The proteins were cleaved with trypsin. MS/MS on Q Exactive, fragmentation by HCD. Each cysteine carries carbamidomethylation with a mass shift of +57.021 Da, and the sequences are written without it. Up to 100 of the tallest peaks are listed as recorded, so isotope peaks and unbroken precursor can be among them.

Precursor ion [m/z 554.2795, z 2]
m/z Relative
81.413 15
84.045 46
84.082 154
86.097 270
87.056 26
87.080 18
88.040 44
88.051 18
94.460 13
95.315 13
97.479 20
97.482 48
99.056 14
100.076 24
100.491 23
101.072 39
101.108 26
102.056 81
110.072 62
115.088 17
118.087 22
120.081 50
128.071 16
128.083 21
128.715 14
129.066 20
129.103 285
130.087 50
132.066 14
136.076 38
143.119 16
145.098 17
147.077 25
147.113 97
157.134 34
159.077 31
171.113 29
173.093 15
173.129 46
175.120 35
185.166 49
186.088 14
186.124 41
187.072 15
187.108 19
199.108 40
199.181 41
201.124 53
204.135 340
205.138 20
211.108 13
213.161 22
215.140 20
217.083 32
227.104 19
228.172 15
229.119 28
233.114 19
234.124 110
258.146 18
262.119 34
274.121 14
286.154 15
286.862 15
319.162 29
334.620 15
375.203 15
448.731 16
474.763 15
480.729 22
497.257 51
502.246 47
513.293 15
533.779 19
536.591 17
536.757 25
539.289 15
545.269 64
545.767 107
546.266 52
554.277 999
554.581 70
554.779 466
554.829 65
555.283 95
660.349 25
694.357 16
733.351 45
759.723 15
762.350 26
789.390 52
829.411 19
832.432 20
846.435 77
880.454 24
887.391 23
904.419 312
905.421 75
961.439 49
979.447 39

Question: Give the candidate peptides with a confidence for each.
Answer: NFLREEDGK (prob. 0.99)

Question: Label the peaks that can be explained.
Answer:
84.045	imm E-H2O
84.082	imm K-NH3
86.097	imm L/I
87.056	a1
88.040	imm D
101.108	imm K
102.056	imm E
120.081	imm F
129.103	y1-H2O
130.087	y1-NH3
147.113	y1
186.124	y2-H2O
187.108	y2-NH3
204.135	y2
205.138	y2 isotope
234.124	a2
262.119	b2
286.154	internal-RE
319.162	y3
375.203	b3
497.257	y8++
513.293	b4-H2O
545.269	precursor-H2O++
545.767	precursor-NH3++
546.266	precursor-NH3++ isotope
554.277	precursor++
554.779	precursor++ isotope
555.283	precursor++ 2nd isotope
660.349	b5
733.351	y6
789.390	b6
829.411	y7-NH3
846.435	y7
887.391	b7-NH3
904.419	b7
905.421	b7 isotope
961.439	b8

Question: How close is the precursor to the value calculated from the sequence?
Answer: Calc. m/z 554.2751, error +7.9 ppm.

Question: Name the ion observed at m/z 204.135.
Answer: It is y2 at m/z 204.135: the last 2 residues (GK), charge 1+.

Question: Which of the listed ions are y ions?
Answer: y1, y2, y3, y6, y7 and y8.